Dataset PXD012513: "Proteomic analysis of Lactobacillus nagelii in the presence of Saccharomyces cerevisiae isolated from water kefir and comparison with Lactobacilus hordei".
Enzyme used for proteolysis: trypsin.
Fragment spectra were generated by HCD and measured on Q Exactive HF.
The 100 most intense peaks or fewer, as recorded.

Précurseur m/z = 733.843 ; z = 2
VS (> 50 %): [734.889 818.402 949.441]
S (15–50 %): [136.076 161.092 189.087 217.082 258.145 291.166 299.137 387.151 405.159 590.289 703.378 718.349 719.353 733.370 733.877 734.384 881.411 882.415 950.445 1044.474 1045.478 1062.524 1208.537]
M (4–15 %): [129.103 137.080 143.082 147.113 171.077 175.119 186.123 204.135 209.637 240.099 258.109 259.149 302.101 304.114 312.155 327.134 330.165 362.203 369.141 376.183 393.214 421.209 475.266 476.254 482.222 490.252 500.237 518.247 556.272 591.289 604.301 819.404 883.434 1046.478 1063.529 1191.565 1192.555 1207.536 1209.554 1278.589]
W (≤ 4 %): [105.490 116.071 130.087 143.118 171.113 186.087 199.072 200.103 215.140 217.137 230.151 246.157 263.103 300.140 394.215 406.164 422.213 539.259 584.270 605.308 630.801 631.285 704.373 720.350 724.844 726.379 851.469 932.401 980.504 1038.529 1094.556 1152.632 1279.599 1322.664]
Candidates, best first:
* TSSEIMDINNASGK 0.99
Chemical formula: C58H99N17O25S
Calculated mass: 1465.6719 Da
Explained intensity: 47%
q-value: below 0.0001
From protein: FAD:protein FMN transferase (BSQ49_00480, A0A3Q8C8D7)
Location: 46-59
Species: Liquorilactobacillus hordei
Measured neutral mass: 1465.671 Da
Order taken from the database: T1-S2
Interpreted peaks:
* 949.441 = y9
* 818.402 = y8
* 1062.524 = y10
* 405.159 = b4
* 590.289 = y6
* 189.087 = b2
* 387.151 = b4-H2O
* 703.378 = y7
* 950.445 = y9 iso1
* 217.082 = internal SE
* 291.166 = y3
* 161.092 = a2
* 1278.589 = y12
* 330.165 = internal SEI
* 258.109 = b3-H2O
* 518.247 = b5
* 490.252 = a5
* 129.103 = y1-H2O
* 1191.565 = y11
* 1063.529 = y10 iso1
* 147.113 = y1
* 476.254 = y5
* 500.237 = b5-H2O
* 819.404 = y8 iso1
* 362.203 = y4
* 171.077 = b2-H2O
* 304.114 = internal SSE
* 312.155 = internal SEI-H2O
* 204.135 = y2
* 186.123 = y2-H2O
* 591.289 = y6 iso1
* 186.087 = internal NA
* 199.072 = internal SE-H2O
* 932.401 = y9-NH3
* 630.801 = y12-H2O²⁺
* 631.285 = b6-H2O
* 724.844 = prec-H2O²⁺
* 1279.599 = y12 iso1
* 130.087 = y1-NH3
* 406.164 = b4 iso1